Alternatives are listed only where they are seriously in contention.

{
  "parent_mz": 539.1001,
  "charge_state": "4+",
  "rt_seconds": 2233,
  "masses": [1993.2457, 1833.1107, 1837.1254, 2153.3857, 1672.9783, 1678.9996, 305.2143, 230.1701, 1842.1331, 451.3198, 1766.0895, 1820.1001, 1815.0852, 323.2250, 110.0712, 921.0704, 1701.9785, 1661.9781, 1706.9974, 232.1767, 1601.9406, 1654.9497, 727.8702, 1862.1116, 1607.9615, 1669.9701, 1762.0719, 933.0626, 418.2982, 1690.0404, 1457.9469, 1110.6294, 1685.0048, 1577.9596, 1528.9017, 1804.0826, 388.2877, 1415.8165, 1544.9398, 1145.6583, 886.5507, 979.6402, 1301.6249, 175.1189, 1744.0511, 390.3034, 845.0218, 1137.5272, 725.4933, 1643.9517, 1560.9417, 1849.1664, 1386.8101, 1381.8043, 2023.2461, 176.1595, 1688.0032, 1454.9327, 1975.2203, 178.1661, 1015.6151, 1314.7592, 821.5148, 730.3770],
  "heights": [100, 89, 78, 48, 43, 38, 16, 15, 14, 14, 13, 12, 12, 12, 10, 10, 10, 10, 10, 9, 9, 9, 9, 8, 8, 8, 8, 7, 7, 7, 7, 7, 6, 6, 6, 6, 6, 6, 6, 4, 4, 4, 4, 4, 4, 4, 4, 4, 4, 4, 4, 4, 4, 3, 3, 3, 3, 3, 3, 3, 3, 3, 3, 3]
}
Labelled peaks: {"451.3198": "y1", "418.2982": "b1", "979.6402": "b3", "390.3034": "a1", "2153.3857": "precursor", "305.2143": "tag ion"}
First choice: (tmtpro)-LK(tmtpro)EQYK(tmtpro)K(tmtpro) (0.90)
Monoisotopic mass: 2152.3726 Da
Matched intensity: 12%
Backbone bonds with an ion: 3 of 6
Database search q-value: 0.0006
Neutral mass: 2152.371 Da

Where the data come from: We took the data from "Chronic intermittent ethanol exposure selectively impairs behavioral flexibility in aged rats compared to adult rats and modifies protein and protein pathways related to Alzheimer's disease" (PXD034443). The sample comes from Rattus norvegicus. Sample details: material: hippocampus; time: aged (70 weeks old at start); tmt mix: ethanol gavage and water gavage rats; fraction: 21. Enzyme: trypsin. MS instrument: Q Exactive HF.